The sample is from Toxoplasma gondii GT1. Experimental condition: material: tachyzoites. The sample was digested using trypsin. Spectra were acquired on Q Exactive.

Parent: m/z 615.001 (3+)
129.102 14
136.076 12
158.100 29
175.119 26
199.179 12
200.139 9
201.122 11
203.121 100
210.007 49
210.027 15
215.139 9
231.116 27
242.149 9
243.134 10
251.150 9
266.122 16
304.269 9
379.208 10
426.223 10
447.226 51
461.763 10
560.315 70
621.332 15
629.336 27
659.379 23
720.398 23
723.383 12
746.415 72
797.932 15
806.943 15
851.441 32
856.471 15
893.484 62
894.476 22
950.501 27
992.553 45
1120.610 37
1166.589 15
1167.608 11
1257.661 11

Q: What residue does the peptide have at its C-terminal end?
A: R = arginine.

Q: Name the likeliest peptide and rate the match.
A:
1. MVELLHQVFSVLSNAR [0.99]

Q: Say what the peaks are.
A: 175.119 y1, 201.122 int. LS, 203.121 a2, 215.139 int. EL-28, 231.116 b2, 243.134 int. EL, 251.150 int. LH, 266.122 int. HQ, 379.208 int. LHQ, 426.223 b7(2+), 447.226 y4, 560.315 y5, 629.336 y11(2+), 659.379 y6, 723.383 b6, 746.415 y7, 797.932 y14-18(2+), 806.943 y14(2+), 851.441 b7, 856.471 y15(2+), 893.484 y8, 950.501 b8, 992.553 y9, 1120.610 y10, 1166.589 b10-18, 1257.661 y11

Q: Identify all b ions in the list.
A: b2, b6, b7 and b8.

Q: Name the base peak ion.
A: The ion a2 gives the peak at m/z 203.121; it corresponds to the first 2 residues (MV), charge 1+, minus CO.

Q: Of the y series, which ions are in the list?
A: y1, y4, y5, y6, y7, y8, y9, y10, y11, y14 and y15.